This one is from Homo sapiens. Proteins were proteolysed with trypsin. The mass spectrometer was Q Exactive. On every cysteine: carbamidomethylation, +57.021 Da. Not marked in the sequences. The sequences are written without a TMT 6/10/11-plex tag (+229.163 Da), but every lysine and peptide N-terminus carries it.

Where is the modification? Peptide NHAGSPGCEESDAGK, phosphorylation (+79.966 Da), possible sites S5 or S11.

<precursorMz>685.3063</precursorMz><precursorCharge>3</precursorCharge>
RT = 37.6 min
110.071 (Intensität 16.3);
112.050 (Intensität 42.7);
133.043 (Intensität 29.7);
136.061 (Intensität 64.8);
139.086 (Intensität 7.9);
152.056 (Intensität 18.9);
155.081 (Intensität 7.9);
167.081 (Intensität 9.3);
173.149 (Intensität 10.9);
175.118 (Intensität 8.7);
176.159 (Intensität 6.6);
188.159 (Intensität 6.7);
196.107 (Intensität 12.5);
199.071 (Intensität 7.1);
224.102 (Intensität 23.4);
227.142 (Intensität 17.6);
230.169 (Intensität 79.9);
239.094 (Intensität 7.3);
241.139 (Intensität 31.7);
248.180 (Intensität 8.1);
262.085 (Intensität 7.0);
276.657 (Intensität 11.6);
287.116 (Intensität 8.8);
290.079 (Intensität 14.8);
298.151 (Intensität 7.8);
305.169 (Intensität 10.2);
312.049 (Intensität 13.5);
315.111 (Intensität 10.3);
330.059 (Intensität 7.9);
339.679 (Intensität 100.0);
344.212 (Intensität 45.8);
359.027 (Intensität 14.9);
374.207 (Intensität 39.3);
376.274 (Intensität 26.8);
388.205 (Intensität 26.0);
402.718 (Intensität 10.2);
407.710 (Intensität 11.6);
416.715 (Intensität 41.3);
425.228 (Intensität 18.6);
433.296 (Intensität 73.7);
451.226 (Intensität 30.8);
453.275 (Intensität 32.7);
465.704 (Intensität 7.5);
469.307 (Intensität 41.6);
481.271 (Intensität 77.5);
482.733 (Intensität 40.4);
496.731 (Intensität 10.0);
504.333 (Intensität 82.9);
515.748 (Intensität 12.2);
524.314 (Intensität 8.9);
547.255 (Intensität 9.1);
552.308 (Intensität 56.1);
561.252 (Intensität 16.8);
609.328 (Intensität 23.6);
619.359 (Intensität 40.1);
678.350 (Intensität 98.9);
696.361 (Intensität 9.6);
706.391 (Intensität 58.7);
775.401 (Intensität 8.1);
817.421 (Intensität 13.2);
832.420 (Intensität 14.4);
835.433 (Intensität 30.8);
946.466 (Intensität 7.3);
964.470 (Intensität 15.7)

Modified at S5: NHAGS(+79.97)PGCEESDAGK. It is S5, and not S11, that fits y5 at 706.391, y6 at 835.433 and y7 at 964.470.

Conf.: 0.99
Ion assignments: imm. H 110.071 | imm. C(cam) 133.043 | internal PG 155.081 | cleaved tag 230.169 | b2^2+ 241.139 | internal CE-CO 262.085 | b3^2+ 276.657 | internal CE 290.079 | b4^2+ 305.169 | internal PGC 315.111 | b5-H3PO4^2+ 339.679 | b1 344.212 | y1 376.274 | b6-H3PO4^2+ 388.205 | b7-H3PO4^2+ 416.715 | y2 433.296 | a2 453.275 | b7^2+ 465.704 | b2 481.271 | b8-H3PO4^2+ 496.731 | y3 504.333 | a3 524.314 | b3 552.308 | b9-H3PO4^2+ 561.252 | b4 609.328 | y4 619.359 | b5-H3PO4 678.350 | y5 706.391 | b6-H3PO4 775.401 | y6-H2O 817.421 | b7-H3PO4 832.420 | y6 835.433 | y7-H2O 946.466 | y7 964.470